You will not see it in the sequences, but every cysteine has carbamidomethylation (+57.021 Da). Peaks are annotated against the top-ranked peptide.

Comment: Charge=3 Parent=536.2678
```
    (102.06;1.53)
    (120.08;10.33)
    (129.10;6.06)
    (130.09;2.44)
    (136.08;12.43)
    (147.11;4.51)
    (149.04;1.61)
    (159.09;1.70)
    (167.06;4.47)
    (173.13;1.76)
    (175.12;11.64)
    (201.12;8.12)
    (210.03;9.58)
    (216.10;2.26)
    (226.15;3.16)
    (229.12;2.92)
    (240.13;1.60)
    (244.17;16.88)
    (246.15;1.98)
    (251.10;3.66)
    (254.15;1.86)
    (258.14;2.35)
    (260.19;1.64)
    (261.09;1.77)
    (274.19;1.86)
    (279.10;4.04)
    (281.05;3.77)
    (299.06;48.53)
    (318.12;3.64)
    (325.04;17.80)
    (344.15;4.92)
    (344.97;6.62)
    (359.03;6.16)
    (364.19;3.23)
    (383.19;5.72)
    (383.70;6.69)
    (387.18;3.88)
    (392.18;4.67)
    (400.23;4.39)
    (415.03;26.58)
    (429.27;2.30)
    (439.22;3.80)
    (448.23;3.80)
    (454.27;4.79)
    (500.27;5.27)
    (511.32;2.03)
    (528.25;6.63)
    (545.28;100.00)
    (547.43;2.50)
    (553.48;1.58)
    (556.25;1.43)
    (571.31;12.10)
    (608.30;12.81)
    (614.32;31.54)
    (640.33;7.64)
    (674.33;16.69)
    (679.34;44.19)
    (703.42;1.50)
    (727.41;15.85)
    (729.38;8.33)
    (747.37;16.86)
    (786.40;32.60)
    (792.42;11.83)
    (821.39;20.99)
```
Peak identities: 102.06 -> Imm-E; 120.08 -> Imm-F; 175.12 -> y1; 240.13 -> b2-H2O; 258.14 -> b2; 318.12 -> y2-NH3; 387.18 -> b3; 448.23 -> y3; 500.27 -> b4; 528.25 -> y4-NH3; 545.28 -> y4; 571.31 -> b5; 640.33 -> b6-H2O; 674.33 -> y5; 786.40 -> b7; 821.39 -> y6
Candidates, best first:
1. KEELASQFEPLCR	confident
Mods: only the fixed ones
Monoisotopic mass: 1605.7821 Da
Mass error: -0.3 ppm
Share of listed intensity explained: 38%
Cleavages seen: 9 of 12
Order not shown by the fragments: K1-E2, S6-Q7, L11-C12

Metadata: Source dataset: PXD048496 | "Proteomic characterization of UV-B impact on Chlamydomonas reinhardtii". The sample material stems from Chlamydomonas reinhardtii. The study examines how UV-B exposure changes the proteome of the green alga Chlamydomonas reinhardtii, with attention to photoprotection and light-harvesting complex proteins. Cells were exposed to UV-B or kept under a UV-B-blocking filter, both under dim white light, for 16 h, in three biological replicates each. Experimental condition: material: cells, membrane-enriched pellet; treatment: UV-B; time: 16 h; medium: High Salt Medium. Digest: trypsin. Mass spectrometer: Q Exactive HF.